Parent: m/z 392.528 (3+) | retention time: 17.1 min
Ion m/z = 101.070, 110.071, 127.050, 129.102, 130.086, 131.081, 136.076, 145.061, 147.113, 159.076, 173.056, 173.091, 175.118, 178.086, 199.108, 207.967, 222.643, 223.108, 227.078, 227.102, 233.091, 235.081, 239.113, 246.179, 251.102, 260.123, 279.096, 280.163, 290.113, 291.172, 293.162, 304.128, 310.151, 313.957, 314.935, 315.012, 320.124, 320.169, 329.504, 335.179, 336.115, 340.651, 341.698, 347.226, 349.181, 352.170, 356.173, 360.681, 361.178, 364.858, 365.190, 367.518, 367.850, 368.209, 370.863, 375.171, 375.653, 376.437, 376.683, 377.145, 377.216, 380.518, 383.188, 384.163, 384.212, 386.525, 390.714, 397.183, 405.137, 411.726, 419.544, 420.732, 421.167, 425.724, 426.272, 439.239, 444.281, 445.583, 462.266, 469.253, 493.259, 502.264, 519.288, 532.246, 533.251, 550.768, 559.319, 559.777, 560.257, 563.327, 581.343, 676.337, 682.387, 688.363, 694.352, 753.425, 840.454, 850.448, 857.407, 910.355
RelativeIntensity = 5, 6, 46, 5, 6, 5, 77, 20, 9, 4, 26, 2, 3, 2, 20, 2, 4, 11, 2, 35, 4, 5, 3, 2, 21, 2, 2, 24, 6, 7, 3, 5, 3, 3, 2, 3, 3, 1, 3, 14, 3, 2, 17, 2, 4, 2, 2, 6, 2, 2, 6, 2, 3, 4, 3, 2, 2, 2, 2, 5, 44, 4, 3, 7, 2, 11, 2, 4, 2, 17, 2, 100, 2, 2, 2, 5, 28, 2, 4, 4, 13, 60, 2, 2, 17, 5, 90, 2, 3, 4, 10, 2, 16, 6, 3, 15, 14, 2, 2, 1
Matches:
  GDYSATHPTVK | 0.99
Mods: none
Formula: C51H78N14O18
Calculated mass: 1174.5619 Da
Share of listed intensity explained: 63%
Measured neutral mass: 1174.562 Da
Order taken from the database: none
Assignments: y1 at 147.113, y2 at 246.179, y3 at 347.226, y4 at 444.281, y4 2+ at 222.643, y5 at 581.343, y5 2+ at 291.172, y6 at 682.387, y6 2+ at 341.698, y7 at 753.425, y7 2+ at 377.216, y8 at 840.454, y8 2+ at 420.732, y9 2+ at 502.264, y9 3+ at 335.179, y10 2+ at 559.777, b2 at 173.056, b3 at 336.115, y1-H2O at 129.102, y1-NH3 at 130.086, y4-H2O at 426.272, y5-H2O at 563.327, y7-H2O 2+ at 368.209, y8-H2O 2+ at 411.726, y9-H2O 2+ at 493.259, y10-H2O 2+ at 550.768, b4-H2O at 405.137, a2 at 145.061, parent-H2O 3+ at 386.525, internal SA-CO at 131.081, internal SA at 159.076, internal AT at 173.091, internal PT at 199.108, internal YS-CO at 223.108, internal YS-H2O at 233.091, internal TH at 239.113, internal YS at 251.102, internal SAT at 260.123, internal DY at 279.096, internal ATH at 310.151, internal SATH at 397.183, imm. H at 110.071, imm. Y at 136.076

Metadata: Sample conditions: run type: standard. Fragmented by HCD. Origin: chemical peptide synthesis.